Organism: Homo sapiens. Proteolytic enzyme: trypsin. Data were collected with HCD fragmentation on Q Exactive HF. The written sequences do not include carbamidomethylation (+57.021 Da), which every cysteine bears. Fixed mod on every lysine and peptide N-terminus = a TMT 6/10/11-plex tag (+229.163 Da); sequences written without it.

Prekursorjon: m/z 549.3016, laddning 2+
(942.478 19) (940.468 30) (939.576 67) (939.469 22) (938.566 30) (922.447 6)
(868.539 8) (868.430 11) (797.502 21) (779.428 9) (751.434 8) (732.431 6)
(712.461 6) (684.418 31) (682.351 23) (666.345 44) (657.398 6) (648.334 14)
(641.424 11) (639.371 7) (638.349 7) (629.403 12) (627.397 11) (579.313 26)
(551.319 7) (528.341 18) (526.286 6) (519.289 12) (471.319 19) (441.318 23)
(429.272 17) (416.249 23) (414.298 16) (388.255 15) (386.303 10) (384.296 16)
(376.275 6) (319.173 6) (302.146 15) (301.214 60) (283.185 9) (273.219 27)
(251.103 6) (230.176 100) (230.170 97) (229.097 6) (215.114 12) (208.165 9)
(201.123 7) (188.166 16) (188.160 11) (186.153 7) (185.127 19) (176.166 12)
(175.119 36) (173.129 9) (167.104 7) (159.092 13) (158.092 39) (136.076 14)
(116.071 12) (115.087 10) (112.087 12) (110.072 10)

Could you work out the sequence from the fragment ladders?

Precursor neutral mass is 1096.589 Da (m/z 549.3016, charge state 2+).

y ions read from the C-terminal end; the starting point is water plus a proton (19.018):
y1 175.119: +156.101 = R
y3 319.173: +144.054 = a gap that may be G + S (this step gives no order)
y5 519.289: +200.116 = a gap that may be L/I + S, or T + V (this step gives no order)
y6 682.351: +163.062 = Y
Interval from the last y ion to the full peptide (MH+): 415.24 = W with the terminal +229.16

b series, read from the N-terminus, starting from a proton (1.007):
b1 416.249: +415.242 = W with the terminal +229.16
b2 579.313: +163.064 = Y
b3 666.345: +87.032 = S
b4 779.428: +113.083 = L/I
Last b ion to whole peptide (MH+, less water): 300.16 = an unresolved gap

What the steps support is WYSL<144.054>R; they leave the rest open. Leu and Ile weigh the same, so both are written L.

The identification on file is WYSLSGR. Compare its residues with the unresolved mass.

- SG: calculated 144.053, observed 144.054
The whole peptide comes to 1096.587 Da, against 1096.589 measured.

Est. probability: 98%
What each peak is: y_1+ at 175.119, y_3+ at 319.173, y_5+ at 519.289, y_6+ at 682.351, b_1+ at 416.249, b_2+ at 579.313, b_3+ at 666.345, b_4+ at 779.428, y_1-NH3+ at 158.092, y_2-NH3+ at 215.114, y_3-NH3+ at 302.146, b_3-H2O+ at 648.334, a_1+ at 388.255, a_2+ at 551.319, a_3+ at 638.349, a_4+ at 751.434, imm(R-NH3) at 112.087, imm(Y) at 136.076, imm(W) at 159.092, intact tag at 230.170